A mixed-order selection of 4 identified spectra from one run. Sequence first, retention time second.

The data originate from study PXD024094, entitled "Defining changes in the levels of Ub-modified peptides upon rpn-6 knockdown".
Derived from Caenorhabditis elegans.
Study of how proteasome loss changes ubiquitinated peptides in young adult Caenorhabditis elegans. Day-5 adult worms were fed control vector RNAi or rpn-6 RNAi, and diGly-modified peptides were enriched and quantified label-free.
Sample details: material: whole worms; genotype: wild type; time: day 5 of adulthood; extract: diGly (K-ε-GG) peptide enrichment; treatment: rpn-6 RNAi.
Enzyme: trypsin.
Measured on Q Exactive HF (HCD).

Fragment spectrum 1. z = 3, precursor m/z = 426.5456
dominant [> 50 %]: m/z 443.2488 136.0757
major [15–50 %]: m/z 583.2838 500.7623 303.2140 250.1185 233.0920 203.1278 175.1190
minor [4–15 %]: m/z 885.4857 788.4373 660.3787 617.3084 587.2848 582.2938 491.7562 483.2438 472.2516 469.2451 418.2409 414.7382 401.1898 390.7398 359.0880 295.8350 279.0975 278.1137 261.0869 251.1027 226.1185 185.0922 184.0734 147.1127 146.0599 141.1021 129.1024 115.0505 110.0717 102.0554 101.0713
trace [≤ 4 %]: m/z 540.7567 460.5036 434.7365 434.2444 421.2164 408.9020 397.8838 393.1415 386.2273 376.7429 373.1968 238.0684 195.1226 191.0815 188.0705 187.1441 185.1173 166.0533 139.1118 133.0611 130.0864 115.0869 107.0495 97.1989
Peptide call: NYDPQK(+114.04)DKR, confident
Interpreted peaks: 101.0713 [immonium Q] | 136.0757 [immonium Y] | 175.1190 [y1] | 226.1185 [internal-PQ] | 250.1185 [a2] | 251.1027 [internal-YD-CO] | 261.0869 [b2-NH3] | 278.1137 [b2] | 279.0975 [internal-YD] | 295.8350 [y6+++] | 303.2140 [y2] | 393.1415 [b3] | 418.2409 [y3] | 434.2444 [y6-H2O++] | 434.7365 [y6-NH3++] | 443.2488 [y6++] | 491.7562 [y7-H2O++] | 500.7623 [y7++] | 582.2938 [y8++] | 583.2838 [internal-DPQK(+114.04)] | 660.3787 [y4] | 788.4373 [y5] | 885.4857 [y6]
RT: 11.8 min

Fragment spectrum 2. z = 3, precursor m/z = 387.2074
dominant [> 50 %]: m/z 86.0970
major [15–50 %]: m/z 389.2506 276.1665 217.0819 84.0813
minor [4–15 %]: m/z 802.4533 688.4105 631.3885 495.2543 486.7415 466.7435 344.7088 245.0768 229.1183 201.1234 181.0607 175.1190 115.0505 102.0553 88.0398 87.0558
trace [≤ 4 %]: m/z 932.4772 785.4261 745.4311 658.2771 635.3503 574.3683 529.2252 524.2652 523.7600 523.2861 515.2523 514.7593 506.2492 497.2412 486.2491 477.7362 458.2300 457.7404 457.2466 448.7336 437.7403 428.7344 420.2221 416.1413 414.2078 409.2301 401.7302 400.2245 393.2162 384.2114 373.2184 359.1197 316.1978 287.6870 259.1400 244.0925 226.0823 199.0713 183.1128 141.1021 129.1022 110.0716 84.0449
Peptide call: IDENGK(+114.04)ITR, confident
Interpreted peaks: 84.0449 [immonium E-H2O] | 86.0970 [immonium L/I] | 87.0558 [immonium N] | 88.0398 [immonium D] | 102.0553 [immonium E] | 175.1190 [y1] | 201.1234 [a2] | 217.0819 [internal-DE-CO] | 226.0823 [internal-EN-H2O] | 229.1183 [b2] | 244.0925 [internal-EN] | 245.0768 [internal-DE] | 259.1400 [y2-NH3] | 276.1665 [y2] | 316.1978 [y4++] | 344.7088 [y5++] | 359.1197 [internal-DEN] | 389.2506 [y3] | 393.2162 [y6-NH3++] | 401.7302 [y6++] | 414.2078 [internal-NGK(+114.04)] | 416.1413 [internal-DENG] | 457.2466 [y7-H2O++] | 457.7404 [y7-NH3++] | 514.7593 [y8-H2O++] | 515.2523 [y8-NH3++] | 523.7600 [y8++] | 524.2652 [y8++ isotope] | 529.2252 [b5] | 631.3885 [y4] | 688.4105 [y5] | 785.4261 [y6-NH3] | 802.4533 [y6]
RT: 23.3 min

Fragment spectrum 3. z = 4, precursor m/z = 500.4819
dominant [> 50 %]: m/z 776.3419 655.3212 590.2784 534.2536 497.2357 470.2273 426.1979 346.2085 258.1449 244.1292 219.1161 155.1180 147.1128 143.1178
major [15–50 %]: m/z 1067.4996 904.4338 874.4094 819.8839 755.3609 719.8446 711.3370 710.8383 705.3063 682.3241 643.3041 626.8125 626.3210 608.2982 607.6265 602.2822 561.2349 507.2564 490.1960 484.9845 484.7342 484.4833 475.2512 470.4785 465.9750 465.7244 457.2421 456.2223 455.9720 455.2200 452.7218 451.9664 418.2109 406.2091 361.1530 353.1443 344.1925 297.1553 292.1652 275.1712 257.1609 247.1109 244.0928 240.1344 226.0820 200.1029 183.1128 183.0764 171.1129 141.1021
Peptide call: M(+15.99)VNEAEK(+114.04)YKADDEAQK, confident
Interpreted peaks: 147.1128 [y1] | 183.1128 [b2-CH4SO] | 200.1029 [internal-AQ] | 219.1161 [a2] | 226.0820 [internal-NE-H2O] | 244.0928 [internal-NE] | 247.1109 [b2] | 257.1609 [y2-H2O] | 258.1449 [y2-NH3] | 275.1712 [y2] | 292.1652 [internal-YK] | 297.1553 [b3-CH4SO] | 346.2085 [y3] | 361.1530 [b3] | 406.2091 [internal-K(+114.04)Y] | 426.1979 [b4-CH4SO] | 452.7218 [y8++] | 457.2421 [y4-H2O] | 475.2512 [y4] | 484.4833 [precursor-CH4SO++++] | 484.7342 [precursor-CH4SO++++ isotope] | 484.9845 [precursor-CH4SO++++ 2nd isotope] | 490.1960 [b4] | 497.2357 [b5-CH4SO] | 534.2536 [y9++] | 561.2349 [b5] | 590.2784 [y5] | 655.3212 [y10++] | 705.3063 [y6] | 710.8383 [y11-H2O++] | 711.3370 [y11-NH3++] | 719.8446 [y11++] | 755.3609 [y12++] | 776.3419 [y7] | 819.8839 [y13++] | 904.4338 [y8] | 1067.4996 [y9]
RT: 23.1 min

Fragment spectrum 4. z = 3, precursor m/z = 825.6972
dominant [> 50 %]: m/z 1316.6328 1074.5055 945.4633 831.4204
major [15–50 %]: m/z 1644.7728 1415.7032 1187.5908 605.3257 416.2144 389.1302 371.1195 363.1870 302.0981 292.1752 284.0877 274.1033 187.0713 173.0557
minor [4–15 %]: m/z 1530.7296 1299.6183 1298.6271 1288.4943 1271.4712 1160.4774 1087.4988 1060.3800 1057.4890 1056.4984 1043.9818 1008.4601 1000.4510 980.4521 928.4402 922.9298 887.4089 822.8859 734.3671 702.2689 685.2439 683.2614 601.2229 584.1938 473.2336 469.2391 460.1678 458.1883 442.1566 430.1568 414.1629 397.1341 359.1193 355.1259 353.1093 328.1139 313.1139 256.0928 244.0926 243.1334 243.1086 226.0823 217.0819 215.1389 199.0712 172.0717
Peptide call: DGESAGNAENDVEIENPEK(+114.04)SEK, confident
Interpreted peaks: 172.0717 [internal-GN] | 173.0557 [b2] | 187.0713 [internal-GE] | 199.0712 [internal-ES-H2O] | 215.1389 [internal-EI-CO] | 217.0819 [internal-ES] | 226.0823 [internal-EN-H2O] | 243.1086 [internal-AGN] | 243.1334 [internal-EI] | 244.0926 [internal-EN] | 274.1033 [a3] | 284.0877 [b3-H2O] | 302.0981 [b3] | 359.1193 [internal-END] | 363.1870 [y3] | 371.1195 [b4-H2O] | 389.1302 [b4] | 416.2144 [y6++] | 430.1568 [internal-AEND] | 442.1566 [b5-H2O] | 458.1883 [internal-ENDV] | 460.1678 [b5] | 469.2391 [internal-PEK(+114.04)] | 473.2336 [y7++] | 605.3257 [y4] | 685.2439 [b8-NH3] | 702.2689 [b8] | 734.3671 [y5] | 822.8859 [y13++] | 831.4204 [y6] | 887.4089 [y14++] | 922.9298 [y15++] | 928.4402 [y7-NH3] | 945.4633 [y7] | 1008.4601 [y17++] | 1043.9818 [y18++] | 1056.4984 [y8-H2O] | 1057.4890 [y8-NH3] | 1060.3800 [b11] | 1074.5055 [y8] | 1087.4988 [y19++] | 1187.5908 [y9] | 1271.4712 [b13-NH3] | 1288.4943 [b13] | 1298.6271 [y10-H2O] | 1316.6328 [y10] | 1415.7032 [y11] | 1530.7296 [y12] | 1644.7728 [y13]
RT: 38.2 min